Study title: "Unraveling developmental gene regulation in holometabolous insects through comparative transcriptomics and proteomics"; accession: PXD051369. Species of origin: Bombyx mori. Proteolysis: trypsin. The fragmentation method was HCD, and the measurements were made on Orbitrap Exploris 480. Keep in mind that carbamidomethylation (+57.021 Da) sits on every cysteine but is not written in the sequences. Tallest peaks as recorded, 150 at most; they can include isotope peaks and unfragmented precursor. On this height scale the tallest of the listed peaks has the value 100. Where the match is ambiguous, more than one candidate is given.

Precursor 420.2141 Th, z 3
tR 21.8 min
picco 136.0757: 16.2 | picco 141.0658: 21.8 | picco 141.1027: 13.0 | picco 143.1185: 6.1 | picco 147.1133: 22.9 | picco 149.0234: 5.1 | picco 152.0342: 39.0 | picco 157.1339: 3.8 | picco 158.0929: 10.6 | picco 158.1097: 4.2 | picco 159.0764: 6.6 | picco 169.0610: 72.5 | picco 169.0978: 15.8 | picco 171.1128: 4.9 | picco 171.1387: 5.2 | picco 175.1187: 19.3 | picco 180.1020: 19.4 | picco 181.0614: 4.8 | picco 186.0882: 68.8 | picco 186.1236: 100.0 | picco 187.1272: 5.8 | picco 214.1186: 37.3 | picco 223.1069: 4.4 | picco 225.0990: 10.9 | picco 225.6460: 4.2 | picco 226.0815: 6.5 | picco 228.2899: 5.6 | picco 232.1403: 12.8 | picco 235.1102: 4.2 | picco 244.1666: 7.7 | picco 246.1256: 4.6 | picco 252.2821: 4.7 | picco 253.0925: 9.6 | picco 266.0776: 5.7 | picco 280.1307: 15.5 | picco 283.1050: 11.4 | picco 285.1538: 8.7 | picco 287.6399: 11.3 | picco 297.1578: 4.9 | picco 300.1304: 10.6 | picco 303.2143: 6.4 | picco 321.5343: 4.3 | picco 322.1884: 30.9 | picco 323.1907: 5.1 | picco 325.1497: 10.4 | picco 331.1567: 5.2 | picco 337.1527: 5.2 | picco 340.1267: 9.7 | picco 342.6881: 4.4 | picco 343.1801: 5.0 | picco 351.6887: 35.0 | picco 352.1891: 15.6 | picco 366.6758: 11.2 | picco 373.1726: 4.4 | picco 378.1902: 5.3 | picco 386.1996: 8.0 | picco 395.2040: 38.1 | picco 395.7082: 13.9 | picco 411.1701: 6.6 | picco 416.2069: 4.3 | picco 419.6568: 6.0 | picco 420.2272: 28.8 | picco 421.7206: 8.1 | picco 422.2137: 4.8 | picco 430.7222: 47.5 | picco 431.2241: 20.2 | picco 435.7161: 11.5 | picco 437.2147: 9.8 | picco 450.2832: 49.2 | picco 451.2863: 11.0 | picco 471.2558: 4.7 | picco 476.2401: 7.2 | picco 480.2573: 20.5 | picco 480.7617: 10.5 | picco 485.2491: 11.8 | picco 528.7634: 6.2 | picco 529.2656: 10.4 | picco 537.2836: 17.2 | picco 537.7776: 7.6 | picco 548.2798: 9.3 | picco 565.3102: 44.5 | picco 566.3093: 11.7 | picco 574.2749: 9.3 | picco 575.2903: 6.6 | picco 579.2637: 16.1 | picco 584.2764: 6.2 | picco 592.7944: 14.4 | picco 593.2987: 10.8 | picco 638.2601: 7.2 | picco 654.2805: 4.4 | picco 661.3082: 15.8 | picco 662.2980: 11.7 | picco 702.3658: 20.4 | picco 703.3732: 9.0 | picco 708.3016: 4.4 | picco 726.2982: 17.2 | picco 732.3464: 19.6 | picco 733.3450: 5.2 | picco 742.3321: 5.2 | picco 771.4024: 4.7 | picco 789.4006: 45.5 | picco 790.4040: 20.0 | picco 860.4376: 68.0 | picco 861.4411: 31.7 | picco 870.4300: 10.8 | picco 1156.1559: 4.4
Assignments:
  141.0658 AS-H2O internal
  143.1185 VA-CO internal
  147.1133 y1+
  158.0929 a2+
  159.0764 AS internal
  169.0610 b2-NH3+
  171.1128 VA internal
  186.0882 b2+
  186.1236 NV-CO internal
  187.1272 NV-CO internal M+1
  214.1186 NV internal
  225.0990 SH internal
  225.6460 y3++
  253.0925 HD internal
  283.1050 b3-NH3+
  285.1538 NVA internal
  300.1304 b3+
  303.2143 y2+
  340.1267 SHD internal
  351.6887 y5++
  352.1891 y5++ M+1
  386.1996 y6-H2O++
  395.2040 y6++
  395.7082 y6++ M+1
  422.2137 y7-NH3++
  430.7222 y7++
  431.2241 y7++ M+1
  450.2832 y3+
  451.2863 y3+ M+1
  471.2558 y8-H2O++
  480.2573 y8++
  480.7617 y8++ M+1
  528.7634 y9-NH3++
  537.2836 y9++
  548.2798 y4-NH3+
  565.3102 y4+
  566.3093 y4+ M+1
  592.7944 y10-NH3++
  593.2987 y10-NH3++ M+1
  702.3658 y5+
  703.3732 y5+ M+1
  789.4006 y6+
  790.4040 y6+ M+1
  860.4376 y7+
  861.4411 y7+ M+1
Match: GQNVASHDFRK
How sure: 99%
PTMs: none | Error: -0.8 ppm | Share of listed intensity explained: 63% | Bonds covered: 9 of 10 | From protein: Egg-specific protein (693022, Q17219) | Observed mass: 1257.620 Da | Specificity: one end was not made by the enzyme | Order taken from the database: G1-Q2